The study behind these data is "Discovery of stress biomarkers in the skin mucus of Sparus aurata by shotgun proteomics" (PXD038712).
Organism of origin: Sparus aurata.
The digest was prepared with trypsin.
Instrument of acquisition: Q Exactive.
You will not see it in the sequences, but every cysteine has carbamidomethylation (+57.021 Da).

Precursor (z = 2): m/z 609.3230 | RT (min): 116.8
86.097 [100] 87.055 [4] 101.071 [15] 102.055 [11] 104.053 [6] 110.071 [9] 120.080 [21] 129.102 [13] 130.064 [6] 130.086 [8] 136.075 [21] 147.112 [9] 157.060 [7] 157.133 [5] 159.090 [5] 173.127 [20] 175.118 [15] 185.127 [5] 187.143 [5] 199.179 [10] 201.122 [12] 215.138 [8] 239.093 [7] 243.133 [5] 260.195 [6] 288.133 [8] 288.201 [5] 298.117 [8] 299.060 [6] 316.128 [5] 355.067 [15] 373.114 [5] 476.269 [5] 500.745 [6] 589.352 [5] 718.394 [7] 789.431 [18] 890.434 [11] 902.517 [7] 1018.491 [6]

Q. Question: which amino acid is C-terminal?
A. K = lysine.

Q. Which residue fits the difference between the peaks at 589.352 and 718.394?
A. The interval measures 129.042 and matches glutamate (E), residue mass 129.043.

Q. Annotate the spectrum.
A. 147.112 y1 | 260.195 y2 | 476.269 y4 | 589.352 y5 | 718.394 y6 | 789.431 y7 | 902.517 y8 | 316.128 b2 | 129.102 y1-H2O | 130.086 y1-NH3 | 298.117 b2-H2O | 102.055 a1 | 288.133 a2 | 157.133 int(IA-CO) | 173.127 int(IS-CO) | 185.127 int(IA) | 201.122 int(IS) | 215.138 int(EI-CO) | 243.133 int(EI) | 86.097 L/I immonium | 159.090 W immonium

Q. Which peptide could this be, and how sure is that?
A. EWIAEISELK
Posterior probability: 99%

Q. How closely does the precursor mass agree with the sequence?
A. Since the calculated m/z is 609.3243, the error works out to -2.1 ppm.